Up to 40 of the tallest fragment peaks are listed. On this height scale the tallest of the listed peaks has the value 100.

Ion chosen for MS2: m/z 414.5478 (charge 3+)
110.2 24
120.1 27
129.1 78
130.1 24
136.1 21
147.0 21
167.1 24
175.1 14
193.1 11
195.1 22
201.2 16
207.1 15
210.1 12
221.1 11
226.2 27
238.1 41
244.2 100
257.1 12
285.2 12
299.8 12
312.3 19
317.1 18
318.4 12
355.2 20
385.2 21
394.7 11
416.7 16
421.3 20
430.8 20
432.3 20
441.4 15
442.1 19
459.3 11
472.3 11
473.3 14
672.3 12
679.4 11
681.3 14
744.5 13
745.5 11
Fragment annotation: 147.0 is y1+ | 244.2 is y2+ | 472.3 is y4+ | 672.3 is y6+ | 238.1 is b2+ | 385.2 is b3+ | 193.1 is b3++ | 442.1 is b4+ | 129.1 is y1-H2O+ | 226.2 is y2-H2O+ | 355.2 is y3-H2O+ | 312.3 is b6-H2O++ | 210.1 is a2+ | 110.2 is imm H | 120.1 is imm F
Hits: {"(carb)-GHFGKAEVEPK": 0.85, "anything else": 0.15}
Modified residues: carbamylation on the N-terminus
Error: +1.2 ppm
Intensity explained: 53%
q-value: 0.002

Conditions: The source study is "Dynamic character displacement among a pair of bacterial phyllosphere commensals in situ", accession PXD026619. The study covers Rhizobium sp. Leaf68 and Sphingomonas sp. Leaf257. The protease here was trypsin. MS instrument: Orbitrap Fusion | fragmentation: HCD. Fragment tolerance: 0.5 m/z.